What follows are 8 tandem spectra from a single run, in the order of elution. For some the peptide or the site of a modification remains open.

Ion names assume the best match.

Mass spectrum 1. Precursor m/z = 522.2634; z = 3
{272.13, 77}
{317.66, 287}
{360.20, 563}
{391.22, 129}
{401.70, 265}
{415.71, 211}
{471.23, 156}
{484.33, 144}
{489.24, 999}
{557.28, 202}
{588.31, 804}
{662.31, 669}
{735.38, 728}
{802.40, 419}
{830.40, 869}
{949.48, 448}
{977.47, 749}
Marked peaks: 360.20 y_4; 489.24 y_5; 588.31 y_6; 735.38 y_7; 391.22 b_3; 662.31 b_5; 830.40 b_7; 415.71 b_7 2+; 977.47 b_8; 471.23 b_4-NH3; 802.40 a_7; 949.48 a_8
Proposed sequence: AYRPC[Propionamide]PAFVEAGGR, low
Neutral mass: 1563.768 Da

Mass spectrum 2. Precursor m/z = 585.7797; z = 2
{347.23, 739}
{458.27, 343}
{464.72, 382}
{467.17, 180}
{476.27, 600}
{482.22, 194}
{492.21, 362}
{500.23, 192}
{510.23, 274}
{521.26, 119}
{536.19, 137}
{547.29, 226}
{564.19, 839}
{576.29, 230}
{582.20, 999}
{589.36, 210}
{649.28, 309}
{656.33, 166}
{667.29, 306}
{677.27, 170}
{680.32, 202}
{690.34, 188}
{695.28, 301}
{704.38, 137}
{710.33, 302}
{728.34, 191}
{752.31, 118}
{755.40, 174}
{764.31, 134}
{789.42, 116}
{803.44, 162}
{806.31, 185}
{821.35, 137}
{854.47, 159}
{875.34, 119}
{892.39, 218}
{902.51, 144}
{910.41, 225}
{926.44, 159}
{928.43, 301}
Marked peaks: 347.23 y_3; 476.27 y_4; 589.36 y_5; 704.38 y_6; 928.43 y_8; 464.72 y_8 2+; 521.26 y_9 2+; 467.17 b_4; 582.20 b_5; 695.28 b_6; 910.41 y_8-H2O; 564.19 b_5-H2O; 677.27 b_6-H2O; 806.31 b_7-H2O; 667.29 a_6
Proposed sequence: ELAEDIESLK, carrying an aluminium ion in place of three protons (+23.958 Da) at an undetermined site, high
Neutral mass: 1169.545 Da

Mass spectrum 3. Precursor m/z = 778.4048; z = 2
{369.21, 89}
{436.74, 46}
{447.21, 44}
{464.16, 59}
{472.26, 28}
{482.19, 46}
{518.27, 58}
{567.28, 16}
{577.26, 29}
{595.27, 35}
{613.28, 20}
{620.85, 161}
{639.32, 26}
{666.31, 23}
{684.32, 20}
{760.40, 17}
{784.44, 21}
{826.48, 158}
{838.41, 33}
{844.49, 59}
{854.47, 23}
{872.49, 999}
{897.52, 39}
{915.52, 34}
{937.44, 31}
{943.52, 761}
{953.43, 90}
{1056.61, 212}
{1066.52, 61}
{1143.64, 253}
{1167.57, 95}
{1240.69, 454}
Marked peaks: 872.49 y_8; 943.52 y_9; 472.26 y_9 2+; 1056.61 y_10; 1143.64 y_11; 1240.69 y_12; 620.85 y_12 2+; 684.32 b_7; 854.47 y_8-H2O; 482.19 b_5-H2O; 595.27 b_6-H2O; 666.31 b_7-H2O
Proposed sequence: EGEPSIAPS[Formyl]LTLTGR, very low / EGEPSIAPSLT[Formyl]LTGR, very low / EGEPSIAPSLTLT[Formyl]GR, very low
Neutral mass: 1554.795 Da

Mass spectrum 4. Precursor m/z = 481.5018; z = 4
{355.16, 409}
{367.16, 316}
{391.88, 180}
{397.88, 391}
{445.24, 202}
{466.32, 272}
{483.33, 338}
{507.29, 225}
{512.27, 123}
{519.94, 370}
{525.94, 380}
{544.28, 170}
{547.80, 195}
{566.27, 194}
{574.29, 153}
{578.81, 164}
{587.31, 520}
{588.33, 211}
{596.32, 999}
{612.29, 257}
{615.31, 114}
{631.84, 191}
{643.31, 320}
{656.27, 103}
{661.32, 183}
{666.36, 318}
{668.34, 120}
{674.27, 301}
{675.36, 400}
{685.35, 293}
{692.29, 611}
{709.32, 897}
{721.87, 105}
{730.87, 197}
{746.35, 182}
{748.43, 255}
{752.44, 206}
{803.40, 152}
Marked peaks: 612.29 y_5; 512.27 y_9 2+; 547.80 y_10 2+; 596.32 y_11 2+; 631.84 y_12 2+; 675.36 y_13 2+; 445.24 b_4; 574.29 b_5; 661.32 b_6; 709.32 y_6-NH3; 355.16 y_6-NH3 2+; 587.31 y_11-H2O 2+; 666.36 y_13-H2O 2+; 730.87 y_14-H2O 2+; 643.31 b_6-H2O
Proposed sequence: LYAPESAPALALNAQIEK + an aluminium ion in place of three protons (+23.958 Da) (site open), low
Neutral mass: 1921.978 Da

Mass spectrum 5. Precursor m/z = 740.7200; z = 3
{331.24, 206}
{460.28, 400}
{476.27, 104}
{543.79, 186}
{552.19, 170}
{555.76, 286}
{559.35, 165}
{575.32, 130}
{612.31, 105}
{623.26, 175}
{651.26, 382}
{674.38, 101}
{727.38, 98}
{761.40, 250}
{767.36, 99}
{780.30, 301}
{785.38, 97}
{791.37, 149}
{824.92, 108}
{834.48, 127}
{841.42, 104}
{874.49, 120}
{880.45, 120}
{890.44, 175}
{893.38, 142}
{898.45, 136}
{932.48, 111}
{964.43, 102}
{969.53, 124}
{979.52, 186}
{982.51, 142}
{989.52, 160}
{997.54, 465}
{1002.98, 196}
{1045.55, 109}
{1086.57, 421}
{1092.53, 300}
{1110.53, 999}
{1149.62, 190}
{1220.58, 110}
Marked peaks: 331.24 y_3; 460.28 y_4; 559.35 y_5; 674.38 y_6; 761.40 y_7; 874.49 y_8; 1110.53 y_10; 555.76 y_10 2+; 612.31 y_11 2+; 834.48 b_7; 997.54 b_8; 1092.53 y_10-H2O; 785.38 y_14-NH3 2+; 979.52 b_8-H2O; 651.26 int(PD[Cation:Al]LSDV)
Proposed sequence: KKFETLSYLPDLSDVELAK with an aluminium ion in place of three protons (+23.958 Da); the site is not settled, low
Neutral mass: 2219.138 Da

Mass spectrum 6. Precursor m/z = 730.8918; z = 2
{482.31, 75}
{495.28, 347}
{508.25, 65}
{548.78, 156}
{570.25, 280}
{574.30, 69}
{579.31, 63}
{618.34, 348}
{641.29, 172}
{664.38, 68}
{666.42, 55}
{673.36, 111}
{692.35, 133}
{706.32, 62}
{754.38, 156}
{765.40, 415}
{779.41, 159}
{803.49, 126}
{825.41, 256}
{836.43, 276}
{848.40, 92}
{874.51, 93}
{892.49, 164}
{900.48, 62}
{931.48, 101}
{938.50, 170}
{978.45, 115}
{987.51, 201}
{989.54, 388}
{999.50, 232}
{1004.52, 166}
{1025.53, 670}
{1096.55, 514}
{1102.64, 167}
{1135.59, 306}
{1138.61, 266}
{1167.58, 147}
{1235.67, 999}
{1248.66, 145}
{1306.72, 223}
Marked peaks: 570.25 y_5; 641.29 y_6; 754.38 y_7; 825.41 y_8; 938.50 y_9; 1025.53 y_10; 1138.61 y_11; 1235.67 y_12; 618.34 y_12 2+; 1306.72 y_13
Proposed sequence: GPAPLSLALAHADID, very high
Elemental formula: C65H105N17O21; Neutral mass: 1459.769 Da; Stretches of unproven order: G1-P2, H11-D15

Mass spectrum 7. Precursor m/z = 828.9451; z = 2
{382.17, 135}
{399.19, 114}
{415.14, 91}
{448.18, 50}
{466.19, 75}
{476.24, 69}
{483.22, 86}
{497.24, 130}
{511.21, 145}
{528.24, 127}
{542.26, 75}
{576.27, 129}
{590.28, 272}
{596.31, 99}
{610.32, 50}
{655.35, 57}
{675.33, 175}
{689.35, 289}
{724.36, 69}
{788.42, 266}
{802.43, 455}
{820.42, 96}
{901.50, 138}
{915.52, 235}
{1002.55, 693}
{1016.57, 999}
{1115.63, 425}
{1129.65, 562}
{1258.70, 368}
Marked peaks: none made
Proposed sequence: not identified
Neutral mass: 1655.876 Da

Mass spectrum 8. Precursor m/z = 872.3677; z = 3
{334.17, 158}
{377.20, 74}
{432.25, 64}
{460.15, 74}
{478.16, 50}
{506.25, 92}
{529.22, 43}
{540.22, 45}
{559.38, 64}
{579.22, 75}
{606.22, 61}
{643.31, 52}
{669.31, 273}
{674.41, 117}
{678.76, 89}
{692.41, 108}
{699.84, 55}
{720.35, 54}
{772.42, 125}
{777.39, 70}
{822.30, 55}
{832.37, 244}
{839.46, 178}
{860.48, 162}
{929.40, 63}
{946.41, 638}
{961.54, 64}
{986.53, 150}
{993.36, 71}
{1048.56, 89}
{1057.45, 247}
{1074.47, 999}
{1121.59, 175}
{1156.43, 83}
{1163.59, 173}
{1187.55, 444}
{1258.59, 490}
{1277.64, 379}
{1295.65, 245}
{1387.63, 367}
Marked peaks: 377.20 y_3; 506.25 y_4; 669.31 y_5; 832.37 y_6; 946.41 y_7; 1074.47 y_8; 1187.55 y_9; 1258.59 y_10; 1387.63 y_11; 478.16 b_5; 606.22 b_6; 822.30 b_8; 993.36 b_10; 1156.43 b_11; 929.40 y_7-NH3; 1057.45 y_8-NH3; 529.22 y_8-NH3 2+; 460.15 b_5-H2O
Proposed sequence: DGM[Oxidation]SAQSEGNYAEALQNYYEAMR isolated at M+1, very high
Elemental formula: C108H160N30O42S2; Source protein: Photosystem I assembly protein Ycf3 (ycf3, P61843); Taxon: Arabidopsis thaliana; Neutral mass: 2614.081 Da (M+1 peak); Stretches of unproven order: D1-A5, S7-E8, G9-N10, A21-R23

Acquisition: The analysed material came from Arabidopsis thaliana. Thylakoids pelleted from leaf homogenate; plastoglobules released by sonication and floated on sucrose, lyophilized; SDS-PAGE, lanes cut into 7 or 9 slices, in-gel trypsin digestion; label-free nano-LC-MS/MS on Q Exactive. Sample details: strain: Col-0; time: 2.5 weeks growth; medium: soil, 16 hour photoperiod. The peptides come from proteins digested with trypsin. Note that the instrument was Q Exactive.